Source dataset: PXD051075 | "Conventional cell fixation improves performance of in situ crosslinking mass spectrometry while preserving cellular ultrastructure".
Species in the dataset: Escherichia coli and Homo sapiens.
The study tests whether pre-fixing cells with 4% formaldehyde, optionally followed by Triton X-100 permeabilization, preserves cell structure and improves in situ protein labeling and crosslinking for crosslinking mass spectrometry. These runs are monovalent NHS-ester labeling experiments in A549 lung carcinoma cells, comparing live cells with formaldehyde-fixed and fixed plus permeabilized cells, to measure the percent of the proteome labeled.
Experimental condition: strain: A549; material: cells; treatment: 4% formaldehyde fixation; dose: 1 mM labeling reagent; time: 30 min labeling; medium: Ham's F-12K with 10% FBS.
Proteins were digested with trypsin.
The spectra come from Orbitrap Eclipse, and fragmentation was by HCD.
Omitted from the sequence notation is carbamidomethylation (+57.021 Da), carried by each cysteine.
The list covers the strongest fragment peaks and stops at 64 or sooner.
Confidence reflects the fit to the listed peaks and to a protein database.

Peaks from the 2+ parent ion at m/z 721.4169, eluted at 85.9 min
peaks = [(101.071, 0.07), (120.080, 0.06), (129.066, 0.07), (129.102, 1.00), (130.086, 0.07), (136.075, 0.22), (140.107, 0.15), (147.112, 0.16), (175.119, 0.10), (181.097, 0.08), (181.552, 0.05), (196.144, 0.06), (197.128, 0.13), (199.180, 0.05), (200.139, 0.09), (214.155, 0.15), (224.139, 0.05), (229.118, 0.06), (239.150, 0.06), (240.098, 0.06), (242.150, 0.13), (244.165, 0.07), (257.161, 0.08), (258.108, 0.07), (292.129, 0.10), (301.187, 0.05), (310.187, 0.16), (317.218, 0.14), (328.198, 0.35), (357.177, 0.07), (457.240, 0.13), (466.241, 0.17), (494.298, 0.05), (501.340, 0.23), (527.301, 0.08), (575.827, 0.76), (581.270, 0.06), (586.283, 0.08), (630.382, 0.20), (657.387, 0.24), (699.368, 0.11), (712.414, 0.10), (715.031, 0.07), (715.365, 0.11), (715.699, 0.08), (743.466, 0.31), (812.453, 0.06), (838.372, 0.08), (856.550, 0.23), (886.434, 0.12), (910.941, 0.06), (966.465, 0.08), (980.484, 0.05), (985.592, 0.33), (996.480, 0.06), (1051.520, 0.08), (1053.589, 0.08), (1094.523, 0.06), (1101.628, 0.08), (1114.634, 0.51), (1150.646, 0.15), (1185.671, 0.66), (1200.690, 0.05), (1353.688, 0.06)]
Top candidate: GAKAEEILEK(+56.03)GLK - probable
Theoretical neutral mass: 1440.8188 Da | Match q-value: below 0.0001 | Protein match: Large ribosomal subunit protein uL5 (RPL11, P62913) | Protein's organism: Homo sapiens | Measured neutral mass: 1440.819 Da | Order not shown by the fragments: G1-A2, G11-L12
Peak annotations:
a2	101.071
b2	129.066
y1-H2O	129.102
y1-NH3	130.086
y1	147.112
internal AK	200.139
internal K(+56.03)G-CO	214.155
b3-H2O	239.150
internal K(+56.03)G	242.150
b3	257.161
b4-H2O	310.187
y3	317.218
b4	328.198
b5	457.240
y4	501.340
b6	586.283
y5	630.382
y11++	657.387
b7	699.368
precursor-H2O++	712.414
y6	743.466
b8	812.453
y7	856.550
y8	985.592
y9	1114.634
y10	1185.671